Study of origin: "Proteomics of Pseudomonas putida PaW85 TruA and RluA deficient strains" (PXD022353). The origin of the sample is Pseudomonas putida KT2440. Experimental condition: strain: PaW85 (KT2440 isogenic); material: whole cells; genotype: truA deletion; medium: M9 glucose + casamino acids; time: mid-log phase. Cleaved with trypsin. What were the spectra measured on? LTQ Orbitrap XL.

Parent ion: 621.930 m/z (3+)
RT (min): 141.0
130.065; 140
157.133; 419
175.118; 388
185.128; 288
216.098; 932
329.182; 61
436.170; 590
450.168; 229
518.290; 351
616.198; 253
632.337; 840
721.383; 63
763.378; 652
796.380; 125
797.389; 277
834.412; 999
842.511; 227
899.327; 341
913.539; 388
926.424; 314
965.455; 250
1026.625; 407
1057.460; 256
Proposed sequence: SC[Carbamidomethyl]AHC[Carbamidomethyl]PWMAMNTLER [confident]
Modifications: carbamidomethylation on C2 and carbamidomethylation on C5
Molecular formula: C76H118N24O23S4
Bond coverage: 7 of 14
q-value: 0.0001
Organism: Pseudomonas putida
Neutral mass: 1862.768 Da
Fragment matches:
834.412	y7
216.098	int. NT
632.337	y5
763.378	y6
175.118	y1
518.290	y4
899.327	b7
616.198	b5
965.455	y8
450.168	b7 2+
329.182	int. NTL